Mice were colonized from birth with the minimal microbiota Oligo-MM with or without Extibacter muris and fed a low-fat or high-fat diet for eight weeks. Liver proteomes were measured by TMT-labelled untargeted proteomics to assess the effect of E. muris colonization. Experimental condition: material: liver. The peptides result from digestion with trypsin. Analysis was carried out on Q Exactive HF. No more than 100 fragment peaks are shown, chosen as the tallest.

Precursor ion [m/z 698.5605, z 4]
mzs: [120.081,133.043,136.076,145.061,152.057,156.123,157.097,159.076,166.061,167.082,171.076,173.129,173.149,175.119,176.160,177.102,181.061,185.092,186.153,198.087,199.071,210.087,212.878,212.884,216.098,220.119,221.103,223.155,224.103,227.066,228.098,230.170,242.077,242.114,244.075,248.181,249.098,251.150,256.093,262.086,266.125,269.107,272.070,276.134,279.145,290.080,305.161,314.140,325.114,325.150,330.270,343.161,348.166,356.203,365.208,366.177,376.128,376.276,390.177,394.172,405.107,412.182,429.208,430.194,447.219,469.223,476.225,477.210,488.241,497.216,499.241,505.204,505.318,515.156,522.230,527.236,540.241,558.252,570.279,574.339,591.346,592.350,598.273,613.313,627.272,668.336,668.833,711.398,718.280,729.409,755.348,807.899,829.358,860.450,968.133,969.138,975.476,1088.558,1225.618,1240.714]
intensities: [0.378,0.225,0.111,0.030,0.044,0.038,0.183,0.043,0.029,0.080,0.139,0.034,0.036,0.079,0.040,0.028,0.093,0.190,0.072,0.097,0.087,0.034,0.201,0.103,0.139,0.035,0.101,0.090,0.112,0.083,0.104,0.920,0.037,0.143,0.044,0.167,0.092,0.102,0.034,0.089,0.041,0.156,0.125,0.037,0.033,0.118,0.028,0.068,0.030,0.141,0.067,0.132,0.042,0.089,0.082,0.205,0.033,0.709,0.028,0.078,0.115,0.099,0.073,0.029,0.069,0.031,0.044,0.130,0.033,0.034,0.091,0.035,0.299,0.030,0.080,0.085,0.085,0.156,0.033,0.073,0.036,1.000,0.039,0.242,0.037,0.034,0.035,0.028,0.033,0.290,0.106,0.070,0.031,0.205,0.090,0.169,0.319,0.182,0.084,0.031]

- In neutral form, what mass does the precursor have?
  2790.213 Da, which is the difference m/z − 1.00728 multiplied by 4.

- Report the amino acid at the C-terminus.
  It is lysine (K).

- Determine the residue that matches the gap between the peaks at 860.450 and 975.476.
  Observed difference: 115.026. Matching residue: aspartate (D). Residue mass: 115.027.

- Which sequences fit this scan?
  PSGTSQC[Carbamidomethyl]EDGSAGGFQHLDMHSEK[TMT6plex]
Certainty: 99%

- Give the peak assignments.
  120.081 -> imm F | 133.043 -> imm C(cam) | 145.061 -> int. SG | 157.097 -> a2+ | 159.076 -> int. GT | 167.082 -> b2-H2O+ | 185.092 -> b2+ | 198.087 -> int. SQ-H2O | 216.098 -> int. SQ | 223.155 -> int. HL-CO | 224.103 -> b3-H2O+ | 230.170 -> tag ion | 242.114 -> b3+ | 251.150 -> int. HL | 262.086 -> int. C[Carbamidomethyl]E-CO | 266.125 -> int. QH | 269.107 -> int. MH | 272.070 -> int. C[Carbamidomethyl]E-H2O | 276.134 -> int. FQ | 290.080 -> int. C[Carbamidomethyl]E | 325.150 -> b4-H2O+ | 343.161 -> b4+ | 356.203 -> y4-H2O++ | 365.208 -> y4++ | 366.177 -> int. HLD | 376.128 -> int. SQC[Carbamidomethyl] | 376.276 -> y1+ | 390.177 -> int. GGFQ | 405.107 -> int. C[Carbamidomethyl]ED | 412.182 -> b5-H2O+ | 430.194 -> b5+ | 488.241 -> y6++ | 497.216 -> int. HLDM | 505.318 -> y2+ | 540.241 -> b6-H2O+ | 558.252 -> b6+ | 574.339 -> y3-H2O+ | 592.350 -> y3+ | 613.313 -> y8++ | 668.336 -> y9-H2O++ | 668.833 -> y9-NH3++ | 711.398 -> y4-H2O+ | 718.280 -> b7+ | 729.409 -> y4+ | 807.899 -> y12++ | 860.450 -> y5+ | 975.476 -> y6+ | 1088.558 -> y7+ | 1225.618 -> y8+

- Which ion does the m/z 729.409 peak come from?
  m/z 729.409 represents y4+, namely the last 4 residues (HSEK), charge 1+.

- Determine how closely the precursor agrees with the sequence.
  Calculated m/z 698.5617 implies an error of -1.7 ppm.

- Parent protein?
  Cystathionine beta-synthase (Cbs, Q91WT9), residues 2 to 25.